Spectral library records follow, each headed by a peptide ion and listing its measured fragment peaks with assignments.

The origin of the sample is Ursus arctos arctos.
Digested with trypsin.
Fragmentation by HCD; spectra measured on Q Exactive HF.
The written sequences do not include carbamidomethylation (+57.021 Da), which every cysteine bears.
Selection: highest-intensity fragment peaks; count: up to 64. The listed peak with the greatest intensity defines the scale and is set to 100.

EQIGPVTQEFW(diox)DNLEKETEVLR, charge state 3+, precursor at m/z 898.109
197.128 11.0 <PV internal>
212.103 11.1
223.071 6.6
226.155 13.6
230.114 15.3 <a2>
240.098 55.2 <b2-18>
241.080 12.9 <b2-17>
254.150 12.2 <GPV internal>
258.109 75.0 <b2>
288.203 9.1 <y2>
298.176 7.1 <PVT internal>
325.187 16.4
327.166 6.7
337.187 8.2
339.239 9.3
353.182 17.9 <b3-18>
355.199 8.1 <GPVT internal>
359.157 8.9 <TQE internal>
371.192 6.4 <b3>
387.271 12.2 <y3>
410.203 17.4 <b4-18>
516.315 7.4 <y4>
555.279 4.9 <PVTQE internal>
615.838 6.9 <y10(2+)>
617.363 22.9 <y5>
746.404 28.8 <y6>
750.039 5.7
755.707 12.8
773.874 5.3 <y12-17(2+)>
782.386 6.8 <y12(2+)>
855.921 26.8 <y13(2+)>
874.502 32.3 <y7>
911.431 10.9 <y14-18(2+)>
920.442 28.1 <y14(2+)>
975.470 9.0 <y15-18(2+)>
975.962 28.8 <y15-17(2+)>
984.471 19.9 <y15(2+)>
1003.543 28.5 <y8>
1008.475 6.0
1025.992 8.9 <y16-18(2+)>
1026.489 12.5 <y16-17(2+)>
1034.997 100.0 <y16(2+)>
1084.533 13.6 <y17(2+)>
1092.462 5.3
1116.630 12.4 <y9>
1124.058 6.1 <y18-18(2+)>
1124.549 10.5 <y18-17(2+)>
1133.061 49.0 <y18(2+)>
1134.036 13.3
1152.571 8.8 <y19-18(2+)>
1153.545 9.0
1161.574 69.6 <y19(2+)>
1162.546 22.8
1218.116 20.4 <y20(2+)>
1230.672 31.6 <y10>
1345.696 18.5 <y11>
1546.737 14.3 <y12-17>
1563.766 16.4 <y12>
1710.836 27.5 <y13>
1822.849 5.1 <y14-17>
1839.889 18.9 <y14>
1840.863 15.9
1967.942 6.4 <y15>
2068.987 6.9 <y16>
How sure: highly likely

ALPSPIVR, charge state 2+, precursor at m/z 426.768
70.066 94.6 <Imm-P>
84.081 10.6
86.097 64.6 <Imm-L/I>
87.056 11.5
88.040 13.5
129.103 16.2
130.065 17.6
130.087 7.7
132.081 2.9
136.076 8.5
142.061 8.2
147.113 12.8
157.097 44.0 <PS-28 internal>
157.134 86.1 <a2>
159.092 18.5
167.082 2.3 <PS-18 internal>
169.076 6.6
170.060 7.1
175.119 13.8 <y1>
183.150 3.3 <LP-28 internal>
185.092 44.4 <PS internal>
185.128 16.8 <b2>
198.128 4.0
199.087 14.5
210.106 5.2
211.144 4.2 <LP internal>
223.087 2.3
225.066 5.4
239.081 8.3
242.150 13.0
242.666 48.7 <y4(2+)>
256.108 9.8
257.161 3.7 <y2-17>
264.135 2.8
272.176 3.3
273.135 26.1
274.187 5.4 <y2>
283.119 2.4
284.103 4.3
286.182 4.3 <y5(2+)>
292.131 2.4
292.166 3.6
301.130 3.8
310.178 24.5
334.708 30.7 <y6(2+)>
352.167 6.3
360.692 5.1
369.194 2.7
380.162 3.2
387.272 7.5 <y3>
395.229 3.4 <LPSP internal>
409.197 13.5
420.223 8.8
421.208 14.0
438.233 6.8
467.298 6.9 <y4-17>
484.325 100.0 <y4>
508.219 3.7
551.319 19.0
571.357 37.0 <y5>
577.297 4.6
581.343 5.9
650.401 3.3 <y6-18>
668.410 59.7 <y6>
How sure: almost certain